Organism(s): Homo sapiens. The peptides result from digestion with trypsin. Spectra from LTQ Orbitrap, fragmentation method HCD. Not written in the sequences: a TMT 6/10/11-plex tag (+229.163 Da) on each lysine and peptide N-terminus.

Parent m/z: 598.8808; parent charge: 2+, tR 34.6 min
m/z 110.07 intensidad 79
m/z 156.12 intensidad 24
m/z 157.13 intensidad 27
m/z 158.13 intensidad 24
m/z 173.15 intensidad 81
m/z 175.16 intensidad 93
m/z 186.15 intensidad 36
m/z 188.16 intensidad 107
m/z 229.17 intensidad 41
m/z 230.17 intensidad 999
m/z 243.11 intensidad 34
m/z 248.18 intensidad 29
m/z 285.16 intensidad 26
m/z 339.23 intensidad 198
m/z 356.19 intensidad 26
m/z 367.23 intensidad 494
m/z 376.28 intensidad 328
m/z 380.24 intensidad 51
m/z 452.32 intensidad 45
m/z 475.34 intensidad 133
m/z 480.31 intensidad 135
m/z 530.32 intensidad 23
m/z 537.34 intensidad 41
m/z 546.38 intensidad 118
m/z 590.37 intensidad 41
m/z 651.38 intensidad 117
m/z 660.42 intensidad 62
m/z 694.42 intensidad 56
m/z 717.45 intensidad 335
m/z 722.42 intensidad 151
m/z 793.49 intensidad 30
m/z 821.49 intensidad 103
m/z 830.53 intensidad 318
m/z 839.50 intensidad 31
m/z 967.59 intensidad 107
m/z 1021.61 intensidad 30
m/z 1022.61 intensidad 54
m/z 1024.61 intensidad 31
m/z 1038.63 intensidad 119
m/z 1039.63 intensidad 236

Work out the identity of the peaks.
Imm-H (110.07), tag ion (230.17), int GNA (243.11), int LGN (285.16), a1 (339.23), int LGNA (356.19), b1 (367.23), y1 (376.28), a2 (452.32), y2 (475.34), b2 (480.31), b3 (537.34), y3 (546.38), p-NH3^2 (590.37), b4 (651.38), y4 (660.42), a5 (694.42), y5 (717.45), b5 (722.42), a6 (793.49), b6 (821.49), y6 (830.53)

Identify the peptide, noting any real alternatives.
1. HLGNAVK, 0.99

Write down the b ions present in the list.
b1, b2, b3, b4, b5 and b6.

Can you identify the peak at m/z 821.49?
The ion at m/z 821.49 is b6, corresponding to the first 6 residues (HLGNAV), charge 1+.

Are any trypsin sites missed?
Count: 0.